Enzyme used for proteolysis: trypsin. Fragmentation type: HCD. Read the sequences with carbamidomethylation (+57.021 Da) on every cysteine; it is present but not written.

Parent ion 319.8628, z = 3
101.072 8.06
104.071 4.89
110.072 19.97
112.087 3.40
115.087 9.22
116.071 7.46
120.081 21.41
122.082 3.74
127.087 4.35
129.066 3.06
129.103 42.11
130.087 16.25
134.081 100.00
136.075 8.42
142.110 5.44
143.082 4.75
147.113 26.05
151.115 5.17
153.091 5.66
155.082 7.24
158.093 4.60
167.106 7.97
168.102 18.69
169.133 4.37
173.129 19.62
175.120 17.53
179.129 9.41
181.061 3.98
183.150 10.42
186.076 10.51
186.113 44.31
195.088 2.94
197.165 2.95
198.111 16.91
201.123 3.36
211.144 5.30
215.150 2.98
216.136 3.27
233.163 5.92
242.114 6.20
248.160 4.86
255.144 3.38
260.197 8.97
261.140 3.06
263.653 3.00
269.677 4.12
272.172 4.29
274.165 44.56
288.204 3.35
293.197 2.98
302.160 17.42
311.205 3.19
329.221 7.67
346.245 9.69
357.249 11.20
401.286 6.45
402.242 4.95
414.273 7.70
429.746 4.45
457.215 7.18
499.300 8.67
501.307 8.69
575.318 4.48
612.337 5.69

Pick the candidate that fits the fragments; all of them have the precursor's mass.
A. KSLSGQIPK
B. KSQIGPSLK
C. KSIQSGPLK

C; KSIQSGPLK.

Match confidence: firm, 99%
Fragment assignments: [(147.11, "y1 +K"), (260.20, "y2 +L"), (357.25, "y3 +P"), (179.13, "y3^2"), (414.27, "y4 +G"), (501.31, "y5 +S"), (216.14, "b2 +KS"), (329.22, "b3 +I"), (129.10, "y1-H2O"), (130.09, "y1-NH3"), (612.34, "y6-NH3"), (311.21, "b3-H2O"), (263.65, "b5-H2O^2"), (101.07, "imm Q")]